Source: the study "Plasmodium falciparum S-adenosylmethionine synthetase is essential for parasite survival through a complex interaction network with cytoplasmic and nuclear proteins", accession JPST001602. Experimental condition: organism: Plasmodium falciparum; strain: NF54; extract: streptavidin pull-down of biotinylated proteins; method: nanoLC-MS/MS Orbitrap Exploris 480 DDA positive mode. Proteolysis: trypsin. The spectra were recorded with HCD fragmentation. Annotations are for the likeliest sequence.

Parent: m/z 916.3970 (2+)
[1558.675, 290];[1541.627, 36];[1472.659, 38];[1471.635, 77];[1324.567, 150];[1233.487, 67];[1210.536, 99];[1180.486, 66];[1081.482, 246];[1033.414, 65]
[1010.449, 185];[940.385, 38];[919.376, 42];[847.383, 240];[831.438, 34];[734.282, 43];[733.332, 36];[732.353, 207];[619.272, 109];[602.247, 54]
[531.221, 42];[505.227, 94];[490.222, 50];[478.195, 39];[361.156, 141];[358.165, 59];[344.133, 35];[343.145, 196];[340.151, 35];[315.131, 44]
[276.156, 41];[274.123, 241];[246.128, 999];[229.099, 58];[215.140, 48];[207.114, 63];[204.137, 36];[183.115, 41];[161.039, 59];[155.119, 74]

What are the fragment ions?
276.156 (y2 +EK) | 505.227 (y4 +ND) | 619.272 (y5 +N) | 732.353 (y6 +L) | 847.383 (y7 +D) | 1010.449 (y8 +Y) | 1081.482 (y9 +A) | 1210.536 (y10 +E) | 1324.567 (y11 +N) | 1471.635 (y12 +F) | 1558.675 (y13 +S) | 274.123 (b2 +C(+57.02)I) | 361.156 (b3 +S) | 602.247 (y5-NH3) | 1541.627 (y13-NH3) | 343.145 (b3-H2O) | 734.282 (b6-NH3) | 246.128 (a2) | 315.131 (internal-NEA) | 478.195 (internal-SFNE)

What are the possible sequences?
C(+57.02)ISFNEAYDLNNDEK
Conf.: 99%